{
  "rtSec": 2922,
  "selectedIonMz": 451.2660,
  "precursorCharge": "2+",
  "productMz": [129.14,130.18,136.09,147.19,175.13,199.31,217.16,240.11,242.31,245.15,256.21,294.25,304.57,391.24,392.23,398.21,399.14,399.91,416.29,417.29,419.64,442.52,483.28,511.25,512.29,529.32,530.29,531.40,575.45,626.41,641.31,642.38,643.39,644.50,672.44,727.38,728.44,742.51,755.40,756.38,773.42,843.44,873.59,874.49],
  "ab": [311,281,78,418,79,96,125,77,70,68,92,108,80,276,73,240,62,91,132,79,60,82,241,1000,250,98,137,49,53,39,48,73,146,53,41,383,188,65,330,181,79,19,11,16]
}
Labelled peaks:
147.19 → y1+ +K
294.25 → y2+ +F
391.24 → y3+ +P
575.45 → y5+ +AL
199.31 → b1+ +(ac)-R
398.21 → b3+ +QA
511.25 → b4+ +L
256.21 → b4++
755.40 → b6+ +PF
129.14 → y1-H2O+
483.28 → a4+
442.52 → precursor-H2O++
392.23 → y3+ isotope
399.14 → b3+ isotope
512.29 → b4+ isotope
756.38 → b6+ isotope
Ranking:
- (ac)-RQALPFK - 80%

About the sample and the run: Derived from Danio rerio. Experimental condition: material: extracellular vesicles. Proteins were digested with trypsin. Fragmentation was carried out by HCD, with LTQ Orbitrap as the instrument. MS2 resolution: low (0.5 m/z tolerance).